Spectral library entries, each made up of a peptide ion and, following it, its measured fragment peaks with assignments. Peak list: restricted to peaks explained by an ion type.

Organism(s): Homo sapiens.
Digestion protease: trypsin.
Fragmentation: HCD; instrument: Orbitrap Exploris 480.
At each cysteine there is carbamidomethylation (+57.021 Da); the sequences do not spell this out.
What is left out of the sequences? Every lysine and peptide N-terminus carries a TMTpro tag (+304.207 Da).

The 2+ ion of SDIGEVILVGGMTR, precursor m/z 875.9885
  112.0869  7 = Imm-R-NH3
  158.0922  7 = y1-NH3
  175.1187  39 = y1
  259.1398  12 = y2-NH3
  276.1665  6 = y2
  286.1396  5 = internal DIG
  305.2142  9 = whole tag
  364.2510  5 = a1
  390.1802  5 = y3-NH3
  392.2462  14 = b1
  399.2233  8 = internal IGEV
  464.2285  7 = y4
  504.2230  8 = y5-NH3
  507.2728  50 = b2
  521.2496  23 = y5
  620.3176  14 = y6
  620.3574  13 = b3
  677.3762  8 = b4
  716.3773  4 = y7-NH3
  733.4030  15 = y7
  778.4243  5 = a5
  806.4208  50 = b5
  846.4879  14 = y8
  866.9834  4 = precursor-H2O++
  905.4890  42 = b6
  945.5544  30 = y9
  1018.5732  23 = b7
  1074.5981  7 = y10
  1131.6165  33 = y11
  1244.7029  100 = y12
  1342.7086  4 = y13-NH3
  1359.7301  15 = y13
Posterior probability: 0.99

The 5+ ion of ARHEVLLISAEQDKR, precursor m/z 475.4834
  110.0713  6 = Imm-H
  159.0764  5 = internal SA
  175.1188  11 = y1
  304.2141  29 = y2++
  335.2093  9 = b3++
  376.2512  4 = b1
  391.2170  7 = b4-NH3++
  399.7305  54 = b4++
  425.7567  9 = y4++
  440.7509  5 = b5-NH3++
  449.2646  61 = b5++
  490.2778  16 = y5++
  505.8067  100 = b6++
  525.7967  17 = y6++
  562.3489  52 = b7++
  569.3126  77 = y7++
  618.8898  4 = b8++
  625.8544  17 = y8++
  897.5241  4 = b5
  1010.6057  5 = b6
Posterior probability: 0.99